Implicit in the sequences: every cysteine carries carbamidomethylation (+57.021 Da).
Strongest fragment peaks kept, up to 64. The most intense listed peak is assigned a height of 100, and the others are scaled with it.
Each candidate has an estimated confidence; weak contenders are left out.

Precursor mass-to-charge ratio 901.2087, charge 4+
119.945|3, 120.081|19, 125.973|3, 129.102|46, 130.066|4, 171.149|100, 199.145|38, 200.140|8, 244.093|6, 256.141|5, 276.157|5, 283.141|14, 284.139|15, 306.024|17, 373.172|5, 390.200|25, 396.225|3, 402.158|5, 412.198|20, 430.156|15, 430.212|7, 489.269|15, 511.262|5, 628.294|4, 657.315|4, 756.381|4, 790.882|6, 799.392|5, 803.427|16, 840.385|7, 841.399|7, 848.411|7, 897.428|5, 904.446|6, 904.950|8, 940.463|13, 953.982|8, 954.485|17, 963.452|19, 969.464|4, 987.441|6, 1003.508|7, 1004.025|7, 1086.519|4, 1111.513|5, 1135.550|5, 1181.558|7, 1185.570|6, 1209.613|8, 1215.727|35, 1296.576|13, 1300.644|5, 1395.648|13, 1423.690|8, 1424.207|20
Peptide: VVGGEDAKPGQFPWQVVLNGKVDAFCGGSIVNEK
Estimated probability: 0.90
Modifications: only the fixed ones
Formula: C161H249N43O49S
Theoretical neutral mass: 3600.8035 Da
Mass error: +0.6 ppm
Matched intensity: 68%
Cleavages seen: 17 of 33
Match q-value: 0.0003
Protein: Coagulation factor IX (F9, P00740)
Protein positions: 227-260
Organism: Homo sapiens
Stretches of unproven order: G3-A7, P9-F12, P13-Q15, G20-K21, A24-F25, G27-I30, E33-K34
Ions assigned: y2 +EK (276.157) | y3 +N (390.200) | y4 +V (489.269) | y8 (803.427) | y9 +C (963.452) | y11 +AF (1181.558) | y12 +D (1296.576) | y13 +V (1395.648) | y15^2 +GK (790.882) | y17^2 +LN (904.446) | y18^2 +V (953.982) | y19^2 +V (1003.508) | y26^2 (1423.690) | b2 +VV (199.145) | b7 (628.294) | b8 +K (756.381) | b12 (1185.570) | b16^2 (848.411) | b18^2 +VL (954.485) | y1-H2O (129.102) | y2-NH3^2 (130.066) | y3-NH3 (373.172) | a2 (171.149) | int NE (244.093) | int PW-CO (256.141) | int PW (284.139) | int PWQ (412.198) | int PWQV (511.262) | imm F (120.081) | y17^2 iso1 (904.950)

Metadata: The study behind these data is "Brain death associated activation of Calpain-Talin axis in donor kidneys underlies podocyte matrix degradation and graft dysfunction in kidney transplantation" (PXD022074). The analysed material came from Homo sapiens. The sample: run type: fraction series; material: kidney cortex biopsy, pooled; fraction: gel slice 12. Proteins were proteolysed with trypsin. Run on Q Exactive HF.